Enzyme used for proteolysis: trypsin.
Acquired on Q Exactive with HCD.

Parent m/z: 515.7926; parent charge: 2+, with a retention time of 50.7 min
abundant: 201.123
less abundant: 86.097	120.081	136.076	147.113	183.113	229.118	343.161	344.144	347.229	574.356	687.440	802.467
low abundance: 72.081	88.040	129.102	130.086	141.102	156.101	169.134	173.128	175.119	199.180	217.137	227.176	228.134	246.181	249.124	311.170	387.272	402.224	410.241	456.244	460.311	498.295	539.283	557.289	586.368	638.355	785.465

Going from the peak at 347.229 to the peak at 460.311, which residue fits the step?
Taking the difference yields 113.082, in agreement with leucine or isoleucine (L/I), residue mass 113.084.

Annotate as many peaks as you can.
147.113 [y1]; 246.181 [y2]; 347.229 [y3]; 460.311 [y4]; 574.356 [y5]; 687.440 [y6]; 802.467 [y7]; 229.118 [b2]; 344.144 [b3]; 129.102 [y1-H2O]; 130.086 [y1-NH3]; 88.040 [a1]; 201.123 [a2]; 228.134 [internal IN]; 343.161 [internal DIN]; 456.244 [internal LDIN]; 72.081 [imm. V]; 86.097 [imm. L/I]

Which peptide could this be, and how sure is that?
DLDINITVK
Probability: 99%

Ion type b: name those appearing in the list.
b2 and b3.

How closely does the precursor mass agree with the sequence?
That is an error of 0.0 ppm, since the calculated m/z is 515.7926.

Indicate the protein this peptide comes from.
DUF8206 domain-containing protein (PSYICH_LOCUS11019, A0A9P0CYN2), residues 761 to 769.